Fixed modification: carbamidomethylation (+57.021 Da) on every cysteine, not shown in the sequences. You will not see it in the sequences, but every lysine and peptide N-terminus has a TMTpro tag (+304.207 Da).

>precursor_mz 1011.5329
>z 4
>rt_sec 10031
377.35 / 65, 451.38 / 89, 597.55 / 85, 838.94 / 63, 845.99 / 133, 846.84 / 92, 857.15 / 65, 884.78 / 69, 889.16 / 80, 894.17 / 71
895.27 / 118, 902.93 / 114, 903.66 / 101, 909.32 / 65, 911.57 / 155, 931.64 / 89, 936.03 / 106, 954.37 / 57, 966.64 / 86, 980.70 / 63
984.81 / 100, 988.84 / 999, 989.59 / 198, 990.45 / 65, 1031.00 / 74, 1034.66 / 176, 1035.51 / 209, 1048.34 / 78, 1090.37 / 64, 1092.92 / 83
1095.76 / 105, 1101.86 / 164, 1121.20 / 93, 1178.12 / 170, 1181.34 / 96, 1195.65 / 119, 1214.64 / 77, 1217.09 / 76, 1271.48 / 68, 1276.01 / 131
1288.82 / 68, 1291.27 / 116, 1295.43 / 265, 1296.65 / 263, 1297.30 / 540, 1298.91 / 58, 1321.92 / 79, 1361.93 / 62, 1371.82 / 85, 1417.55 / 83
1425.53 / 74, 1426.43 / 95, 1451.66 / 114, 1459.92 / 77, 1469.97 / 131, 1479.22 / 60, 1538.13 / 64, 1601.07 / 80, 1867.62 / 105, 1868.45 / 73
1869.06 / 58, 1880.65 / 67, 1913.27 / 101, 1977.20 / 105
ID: SQGCNDEYKLGDPEELMFQYFKK [99%]
Calculated monoisotopic mass: 4042.0963 Da; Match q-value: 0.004; Stretches of unproven order: S1-D6, E7-K9, G11-D12, P13-E14, L16-F18, Y20-K22
Peak assignments: y1 = 451.38 | y4^2 = 597.55 | y5 = 1321.92 | y8^2 = 857.15 | y11^2 = 1034.66 | b6 = 966.64 | b9^2 = 845.99 | b10^2 = 902.93 | b12^2 = 988.84 | b14^2 = 1101.86 | b18^2 = 1361.93 | b19^2 = 1425.53 | b14-18^2 or b14-17^2 = 1092.92

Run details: Source species: Homo sapiens. Experimental condition: strain: HEK293T; material: cell lysate, soluble fraction after heating; treatment: thermal gradient 42-62 °C (PISA). Peptides were produced with trypsin as the protease. Setup: Orbitrap Eclipse, CID. Fragment masses are of low resolution, good to about 0.5 m/z.